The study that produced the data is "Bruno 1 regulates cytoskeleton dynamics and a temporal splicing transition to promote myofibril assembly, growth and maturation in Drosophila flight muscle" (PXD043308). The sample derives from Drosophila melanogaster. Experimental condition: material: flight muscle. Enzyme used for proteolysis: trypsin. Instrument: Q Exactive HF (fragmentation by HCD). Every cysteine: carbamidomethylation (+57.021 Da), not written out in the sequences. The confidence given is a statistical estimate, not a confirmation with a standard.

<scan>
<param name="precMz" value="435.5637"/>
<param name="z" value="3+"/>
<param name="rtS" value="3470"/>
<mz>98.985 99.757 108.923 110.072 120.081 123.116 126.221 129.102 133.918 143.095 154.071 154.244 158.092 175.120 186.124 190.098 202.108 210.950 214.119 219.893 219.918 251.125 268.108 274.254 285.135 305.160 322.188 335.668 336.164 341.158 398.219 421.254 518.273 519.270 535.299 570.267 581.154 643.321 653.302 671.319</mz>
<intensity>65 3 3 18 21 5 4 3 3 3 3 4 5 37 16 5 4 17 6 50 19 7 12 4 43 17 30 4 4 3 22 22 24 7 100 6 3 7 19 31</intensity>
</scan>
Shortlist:
1. FHLGDTVNVFR [99%]
Molecular formula: C60H89N17O16
Calculated mass: 1303.6673 Da
Share of listed intensity explained: 65%
Bond coverage: 8 of 10
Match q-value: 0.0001
Protein match: DNA damage-binding protein 1 (pic, Q9XYZ5)
Position in protein: 999-1009
Taxon: Drosophila melanogaster
Measured neutral mass: 1303.669 Da
Order not shown by the fragments: F1-H2, G4-D5
Identified fragments: 535.299 (y4+), 285.135 (b2+), 175.120 (y1+), 671.319 (b6+), 322.188 (y2+), 518.273 (y4-NH3+), 398.219 (b3+), 421.254 (y3+), 120.081 (imm F), 653.302 (b6-H2O+), 110.072 (imm H), 305.160 (y2-NH3+), 186.124 (int VN-CO), 643.321 (a6+), 214.119 (int VN), 570.267 (b5+), 158.092 (y1-NH3+), 336.164 (b6++)